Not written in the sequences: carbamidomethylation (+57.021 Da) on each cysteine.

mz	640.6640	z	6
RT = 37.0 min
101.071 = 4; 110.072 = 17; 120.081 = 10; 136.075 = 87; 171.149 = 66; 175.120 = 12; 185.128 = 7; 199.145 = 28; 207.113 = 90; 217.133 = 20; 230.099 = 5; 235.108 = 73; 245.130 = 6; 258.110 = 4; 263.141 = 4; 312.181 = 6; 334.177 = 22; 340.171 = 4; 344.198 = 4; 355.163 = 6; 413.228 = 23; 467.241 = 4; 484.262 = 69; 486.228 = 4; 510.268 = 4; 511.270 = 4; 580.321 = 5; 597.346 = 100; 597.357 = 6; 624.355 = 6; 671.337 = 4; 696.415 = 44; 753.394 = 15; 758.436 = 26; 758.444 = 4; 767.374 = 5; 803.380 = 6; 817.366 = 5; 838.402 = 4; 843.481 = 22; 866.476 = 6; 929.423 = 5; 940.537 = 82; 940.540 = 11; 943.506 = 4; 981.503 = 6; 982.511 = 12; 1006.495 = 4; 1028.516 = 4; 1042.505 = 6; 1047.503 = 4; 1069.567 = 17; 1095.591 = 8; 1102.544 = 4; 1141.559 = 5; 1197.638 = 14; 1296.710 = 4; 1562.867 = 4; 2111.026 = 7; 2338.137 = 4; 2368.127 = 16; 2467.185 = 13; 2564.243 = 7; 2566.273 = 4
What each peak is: 101.071: immonium Q; 110.072: immonium H; 120.081: immonium F; 136.075: immonium Y; 171.149: int(VV-CO); 175.120: y1; 185.128: int(IA); 199.145: int(VV); 207.113: y3++; 217.133: int(PF-CO); 235.108: b2; 245.130: int(PF); 258.110: int(QE); 263.141: int(YV); 312.181: y2; 334.177: b3; 344.198: int(PFV); 355.163: int(QEP); 413.228: y3; 467.241: y4-NH3; 484.262: y4; 580.321: y5-NH3; 597.346: y5; 696.415: y6; 843.481: y7; 940.537: y8; 1069.567: y9; 1197.638: y10; 1296.710: y11
Sequence: AYVVVNDTGYHQLISHWLHTHAVQEPFVIATHR
Match probability: 0.90
Modified residues: none
Chemical formula: C177H260N50O47
Mass error: -2.3 ppm
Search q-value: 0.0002
Precursor neutral mass: 3837.940 Da
Residues the ladder does not order: A1-Y2, V4-A22

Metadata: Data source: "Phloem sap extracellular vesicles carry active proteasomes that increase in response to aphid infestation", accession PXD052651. The origin of the sample is Cucumis melo var. momordica. The sample: material: phloem sap extracellular vesicles. Digestion was done with trypsin. The spectra were recorded on TripleTOF 5600.